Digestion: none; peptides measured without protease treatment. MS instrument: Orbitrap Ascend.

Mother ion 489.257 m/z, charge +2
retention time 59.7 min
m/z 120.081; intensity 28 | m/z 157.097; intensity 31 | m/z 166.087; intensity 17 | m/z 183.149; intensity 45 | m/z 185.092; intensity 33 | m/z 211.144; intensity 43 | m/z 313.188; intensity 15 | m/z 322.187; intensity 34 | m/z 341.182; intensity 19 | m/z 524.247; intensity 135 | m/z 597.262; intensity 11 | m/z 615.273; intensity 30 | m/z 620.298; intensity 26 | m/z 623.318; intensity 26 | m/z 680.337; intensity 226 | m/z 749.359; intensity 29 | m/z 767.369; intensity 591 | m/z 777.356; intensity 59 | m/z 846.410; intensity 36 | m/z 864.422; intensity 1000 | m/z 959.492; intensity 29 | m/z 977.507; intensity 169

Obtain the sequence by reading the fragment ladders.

The neutral mass is 976.499 Da for the 2+ precursor at m/z 489.257.

y-ion series, C-terminus onward, starting at 19.018 (water plus a proton):
y1 166.087: +147.069 = F
y2 322.187: +156.100 = R
y4 524.247: +202.060 = a gap that fits A + M, or C + V, or D + S (order open)
y5 623.318: +99.071 = V
y6 680.337: +57.019 = G
y7 767.369: +87.032 = S
y8 864.422: +97.053 = P
From the end of the y ladder to the whole peptide (MH+): 113.08 = L/I

What the steps support is LPSGV[202.060]RF; they leave the rest open. L is written for L/I.

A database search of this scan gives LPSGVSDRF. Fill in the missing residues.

The gap of 202.060 is SD, calculated 202.059.
Its calculated mass is 976.498 Da, and the precursor gives 976.499.

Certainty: near certain
Interpreted peaks:
- 120.081: imm F
- 157.097: int GV
- 166.087: y1
- 183.149: a2
- 185.092: int PS
- 211.144: b2
- 322.187: y2
- 341.182: int PSGV
- 524.247: y4
- 623.318: y5
- 680.337: y6
- 749.359: y7-H2O
- 767.369: y7
- 846.410: y8-H2O
- 864.422: y8
- 977.507: prec